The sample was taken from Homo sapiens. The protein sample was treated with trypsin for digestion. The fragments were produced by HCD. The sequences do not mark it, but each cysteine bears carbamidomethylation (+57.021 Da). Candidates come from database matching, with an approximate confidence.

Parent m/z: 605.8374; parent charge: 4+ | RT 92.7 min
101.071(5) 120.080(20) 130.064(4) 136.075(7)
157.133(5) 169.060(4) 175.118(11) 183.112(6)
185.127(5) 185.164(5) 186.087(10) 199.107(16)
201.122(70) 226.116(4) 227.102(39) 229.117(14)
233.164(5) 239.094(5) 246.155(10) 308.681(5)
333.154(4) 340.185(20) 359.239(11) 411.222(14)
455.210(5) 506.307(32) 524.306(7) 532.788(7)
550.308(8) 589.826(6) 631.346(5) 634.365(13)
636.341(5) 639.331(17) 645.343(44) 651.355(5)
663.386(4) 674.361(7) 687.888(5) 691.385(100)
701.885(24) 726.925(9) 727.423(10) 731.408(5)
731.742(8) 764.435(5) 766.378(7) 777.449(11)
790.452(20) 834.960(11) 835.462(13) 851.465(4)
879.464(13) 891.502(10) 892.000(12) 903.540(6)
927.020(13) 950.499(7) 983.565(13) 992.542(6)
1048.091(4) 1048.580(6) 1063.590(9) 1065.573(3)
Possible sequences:
1. DLPELALDTPRAPQLVGQFIAR (very strong)
Elemental formula: C109H178N30O32
Intensity explained: 74%
Bond coverage: 16 of 21
Protein match: Programmed cell death protein 4 (PDCD4, Q53EL6)
Position in protein: 246-267
Taxon: Homo sapiens
Residues the ladder does not order: D1-L2, P10-Q14
Ions assigned: 175.118 is y1, 246.155 is y2, 359.239 is y3, 506.307 is y4, 634.365 is y5, 691.385 is y6, 790.452 is y7, 903.540 is y8, 726.925 is y13^2, 777.449 is y14^2, 834.960 is y15^2, 891.502 is y16^2, 927.020 is y17^2, 983.565 is y18^2, 1048.091 is y19^2, 731.408 is y20^3, 229.117 is b2, 455.210 is b4, 639.331 is b6, 674.361 is y6-NH3, 201.122 is a2, 157.133 is LA-CO internal, 185.127 is LA internal, 186.087 is GQ internal, 199.107 is TP internal, 226.116 is PQ internal, 227.102 is PE internal, 333.154 is GQF internal, 340.185 is LPE internal, 411.222 is PELA internal, 524.306 is PELAL internal, 550.308 is PRAPQ internal, 101.071 is Imm-Q, 120.080 is Imm-F, 727.423 is y13^2 iso1, 731.742 is y20^3 iso1, 835.462 is y15^2 iso1, 892.000 is y16^2 iso1